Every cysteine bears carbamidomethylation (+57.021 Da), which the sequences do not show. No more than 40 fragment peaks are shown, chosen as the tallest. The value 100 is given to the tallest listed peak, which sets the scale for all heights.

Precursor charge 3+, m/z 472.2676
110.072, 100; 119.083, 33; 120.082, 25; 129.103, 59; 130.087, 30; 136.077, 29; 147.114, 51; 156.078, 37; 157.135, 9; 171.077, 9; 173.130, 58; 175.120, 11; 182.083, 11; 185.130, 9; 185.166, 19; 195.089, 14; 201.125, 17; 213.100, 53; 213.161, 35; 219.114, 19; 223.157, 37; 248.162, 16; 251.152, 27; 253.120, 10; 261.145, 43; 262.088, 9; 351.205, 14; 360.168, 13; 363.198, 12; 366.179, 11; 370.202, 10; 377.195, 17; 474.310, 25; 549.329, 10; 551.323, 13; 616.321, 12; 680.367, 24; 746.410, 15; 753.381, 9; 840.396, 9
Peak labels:
- y1 +K, 147.114
- y2 +T, 248.162
- y5 +STL, 549.329
- b2 +HI, 251.152
- b5 +HLD, 616.321
- b6 +H, 753.381
- b6^2, 377.195
- y1-H2O, 129.103
- y1-NH3, 130.087
- b3-H2O, 370.202
- a2, 223.157
- internal-HLD, 366.179
- imm(H), 110.072
ID: HIHLDHISTLTK [99%]
Molecular formula: C63H103N19O18
Monoisotopic mass: 1413.7728 Da
Precursor error: +5.7 ppm
Intensity explained: 40%
Bond coverage: 6 of 11
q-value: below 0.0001
Taxon: Candida albicans
Measured neutral mass: 1413.781 Da
Stretches of unproven order: H1-I2, H3-D5, S8-L10

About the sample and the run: In terms of species, the sample is from Candida albicans. Recorded for this sample: material: isolated mitochondria; extract: FASP trypsin digest. The peptides come from proteins digested with trypsin. Fragmentation: HCD; instrument: LTQ Orbitrap Elite.